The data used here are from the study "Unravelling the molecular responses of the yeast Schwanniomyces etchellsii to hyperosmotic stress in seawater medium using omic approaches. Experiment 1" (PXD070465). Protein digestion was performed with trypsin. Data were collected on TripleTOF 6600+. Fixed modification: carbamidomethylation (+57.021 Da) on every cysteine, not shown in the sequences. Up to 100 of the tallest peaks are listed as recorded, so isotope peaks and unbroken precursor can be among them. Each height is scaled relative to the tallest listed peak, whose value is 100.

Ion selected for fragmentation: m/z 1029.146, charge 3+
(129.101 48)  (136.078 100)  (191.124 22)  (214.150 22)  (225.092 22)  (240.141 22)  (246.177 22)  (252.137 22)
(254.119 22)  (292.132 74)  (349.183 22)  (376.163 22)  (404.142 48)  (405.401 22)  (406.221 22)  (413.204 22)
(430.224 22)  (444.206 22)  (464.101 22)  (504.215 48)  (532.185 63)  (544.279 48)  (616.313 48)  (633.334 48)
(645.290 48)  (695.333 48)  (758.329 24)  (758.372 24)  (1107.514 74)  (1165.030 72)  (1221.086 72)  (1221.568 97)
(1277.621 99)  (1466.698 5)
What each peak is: {"246.18": "y2 +VK", "1221.57": "y11", "1221.09": "y22^2", "1277.62": "y23^2 +L", "404.14": "b3 +[-17.0265]-QEY", "645.29": "b5 +QL", "758.37": "b6 +L", "129.10": "y1-18", "136.08": "immonium Y"}
Proposed sequence: [-17.0265]-QEYQLLDIDDGFLSLMTQDGDTKDDVK
Reliability: 0.60
Precursor neutral mass: 3084.416 Da